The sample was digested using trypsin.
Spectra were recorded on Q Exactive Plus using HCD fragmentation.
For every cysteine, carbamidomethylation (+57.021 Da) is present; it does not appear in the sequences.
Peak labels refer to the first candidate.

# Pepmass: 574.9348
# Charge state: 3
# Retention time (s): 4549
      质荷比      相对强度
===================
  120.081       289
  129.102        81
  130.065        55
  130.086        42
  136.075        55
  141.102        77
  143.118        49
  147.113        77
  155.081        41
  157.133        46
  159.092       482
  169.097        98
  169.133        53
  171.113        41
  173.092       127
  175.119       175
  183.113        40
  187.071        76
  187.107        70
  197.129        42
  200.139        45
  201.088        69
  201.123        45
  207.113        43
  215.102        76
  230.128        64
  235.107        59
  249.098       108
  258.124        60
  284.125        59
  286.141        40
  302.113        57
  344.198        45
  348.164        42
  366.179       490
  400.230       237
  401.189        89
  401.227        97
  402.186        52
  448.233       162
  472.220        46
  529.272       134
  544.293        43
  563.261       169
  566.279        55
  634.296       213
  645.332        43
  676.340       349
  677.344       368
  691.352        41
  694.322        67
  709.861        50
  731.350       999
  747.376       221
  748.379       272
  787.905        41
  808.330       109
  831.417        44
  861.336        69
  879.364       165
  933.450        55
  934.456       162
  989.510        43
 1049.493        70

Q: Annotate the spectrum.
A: {"175.119": "y1", "448.233": "y3", "563.261": "y4", "634.296": "y5", "731.350": "y6", "366.179": "y6(2+)", "808.330": "b7", "879.364": "b8", "200.139": "a2", "284.125": "int. PAD", "120.081": "immonium F"}

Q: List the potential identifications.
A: QVFCSGEALPADLCR (very high)

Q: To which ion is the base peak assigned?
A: m/z 731.350 is y6: the last 6 residues (PADLCR), charge 1+.

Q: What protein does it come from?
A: Enterobactin synthase component F (entF, Q8XBV9), residues 718 to 732.

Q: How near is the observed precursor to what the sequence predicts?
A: The theoretical value, m/z 574.9361, yields a relative error of -2.3 ppm.

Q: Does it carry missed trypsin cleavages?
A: No, none.